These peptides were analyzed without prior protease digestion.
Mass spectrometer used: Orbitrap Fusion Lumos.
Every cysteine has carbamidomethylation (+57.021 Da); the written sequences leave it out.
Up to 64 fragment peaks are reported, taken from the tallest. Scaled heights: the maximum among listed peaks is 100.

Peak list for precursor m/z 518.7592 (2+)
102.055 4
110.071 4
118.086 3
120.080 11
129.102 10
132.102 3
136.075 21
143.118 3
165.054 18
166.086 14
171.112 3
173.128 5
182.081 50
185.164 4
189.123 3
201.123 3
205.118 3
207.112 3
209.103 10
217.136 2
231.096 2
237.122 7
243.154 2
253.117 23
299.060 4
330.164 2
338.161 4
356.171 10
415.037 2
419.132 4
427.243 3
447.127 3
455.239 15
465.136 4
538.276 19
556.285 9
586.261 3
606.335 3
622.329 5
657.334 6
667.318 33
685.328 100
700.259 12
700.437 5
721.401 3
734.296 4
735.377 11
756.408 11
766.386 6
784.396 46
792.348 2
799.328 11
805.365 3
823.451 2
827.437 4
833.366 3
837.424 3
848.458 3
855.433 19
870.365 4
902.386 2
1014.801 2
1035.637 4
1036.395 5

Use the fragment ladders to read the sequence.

The neutral mass of the precursor (m/z 518.7592, 2+) is 1035.504 Da.

b-ion series, N-terminus onward, starting at 1.007 (a proton):
b2 209.103: +208.096 = tentatively A + H, order unknown
b3 356.171: +147.068 = F
b4 455.239: +99.068 = V
b5 556.285: +101.046 = T
b6 685.328: +129.043 = E
b7 784.396: +99.068 = V
b8 855.433: +71.037 = A
From the last b ion up to MH+ less water: 163.07 = Y

Putting the steps together: <208.096>FVTEVAY. This is not a full sequence.

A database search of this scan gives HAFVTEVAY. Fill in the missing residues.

208.096: HA, 208.096 by calculation
Total: 1035.503 Da calculated, 1035.504 Da from the precursor.

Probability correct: 99%
Fragment assignments: 182.08 is y1; 253.12 is y2; 209.10 is b2; 356.17 is b3; 455.24 is b4; 556.29 is b5; 685.33 is b6; 784.40 is b7; 855.43 is b8; 338.16 is b3-H2O; 538.28 is b5-H2O; 667.32 is b6-H2O; 766.39 is b7-H2O; 837.42 is b8-H2O; 427.24 is a4; 657.33 is a6; 827.44 is a8; 143.12 is internal VA-CO; 171.11 is internal VA; 173.13 is internal VT-CO; 201.12 is internal VT; 231.10 is internal TE; 330.16 is internal VTE; 102.06 is immonium E; 110.07 is immonium H; 120.08 is immonium F; 136.08 is immonium Y